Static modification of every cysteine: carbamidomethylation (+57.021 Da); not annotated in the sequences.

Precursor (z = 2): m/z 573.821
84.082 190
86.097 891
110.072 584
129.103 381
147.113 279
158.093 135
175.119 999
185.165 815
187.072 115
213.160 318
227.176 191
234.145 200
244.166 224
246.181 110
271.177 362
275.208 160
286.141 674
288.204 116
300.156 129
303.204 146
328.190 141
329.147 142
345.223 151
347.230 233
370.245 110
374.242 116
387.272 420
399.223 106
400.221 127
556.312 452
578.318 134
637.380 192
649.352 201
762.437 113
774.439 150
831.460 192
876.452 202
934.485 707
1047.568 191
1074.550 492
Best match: VLGDLASTDKK
Confidence: confident, 99%
Also possible: none in contention
PTMs: none; Share of listed intensity explained: 46%; From protein: Lipoprotein (SRIMR7_16040, A0ABY3Z2C1); Residues: 58-68; Neutral mass: 1145.627 Da
Peak assignments: 84.082: imm. K-NH3; 86.097: imm. L/I; 129.103: y1-H2O; 147.113: y1; 185.165: a2; 213.160: b2; 275.208: y2; 286.141: int(LGD); 300.156: int(DLA); 399.223: int(LGDL); 578.318: y5; 649.352: y6; 762.437: y7; 934.485: y9; 1047.568: y10

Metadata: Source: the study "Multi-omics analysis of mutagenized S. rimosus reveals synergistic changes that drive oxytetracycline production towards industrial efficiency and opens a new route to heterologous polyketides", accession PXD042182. The sample comes from Streptomyces rimosus subsp. rimosus. Sample conditions: material: cells. Protease used: trypsin. The mass spectrometer was Q Exactive HF. The peak lists were processed by MaxQuant, which moves fragments of known charge to their 1+ m/z.